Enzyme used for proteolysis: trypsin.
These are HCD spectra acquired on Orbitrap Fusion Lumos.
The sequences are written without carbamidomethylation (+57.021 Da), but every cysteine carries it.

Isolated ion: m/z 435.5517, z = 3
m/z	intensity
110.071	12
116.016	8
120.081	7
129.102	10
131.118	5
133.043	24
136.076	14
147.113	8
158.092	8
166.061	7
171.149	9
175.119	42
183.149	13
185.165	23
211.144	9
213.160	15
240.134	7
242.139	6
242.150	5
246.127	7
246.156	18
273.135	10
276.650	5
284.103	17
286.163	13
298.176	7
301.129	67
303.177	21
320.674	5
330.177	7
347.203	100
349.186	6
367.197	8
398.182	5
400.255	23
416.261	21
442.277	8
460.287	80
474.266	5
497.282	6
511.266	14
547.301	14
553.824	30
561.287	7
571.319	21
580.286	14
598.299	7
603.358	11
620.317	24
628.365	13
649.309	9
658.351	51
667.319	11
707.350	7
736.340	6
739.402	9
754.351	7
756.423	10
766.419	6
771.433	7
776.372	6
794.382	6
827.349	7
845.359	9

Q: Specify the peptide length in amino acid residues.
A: Peptide length = 11 residues.

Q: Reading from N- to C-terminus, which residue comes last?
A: Arginine (R).

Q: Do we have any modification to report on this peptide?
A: None to report.

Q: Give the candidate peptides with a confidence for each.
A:
- YHPLSSCLTAR [99%]

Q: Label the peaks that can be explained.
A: y3 at 347.203, y4 at 460.287, b2 at 301.129, y1 at 175.119, Imm-C(cam) at 133.043, y5 at 620.317, y2 at 246.156, b4 at 511.266, b5-H2O at 580.286, Imm-Y at 136.076, internal-PL-CO at 183.149, Imm-H at 110.071, b6-H2O at 667.319, a2 at 273.135, internal-PL at 211.144, b7 at 845.359, y1-NH3 at 158.092, y4-H2O at 442.277, y6 at 707.350, internal-PLS at 298.176, y3-NH3 at 330.177, b5 at 598.299, b7-H2O at 827.349, y7 at 794.382, y7-H2O at 776.372, b3 at 398.182

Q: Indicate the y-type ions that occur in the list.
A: y1, y2, y3, y4, y5, y6 and y7.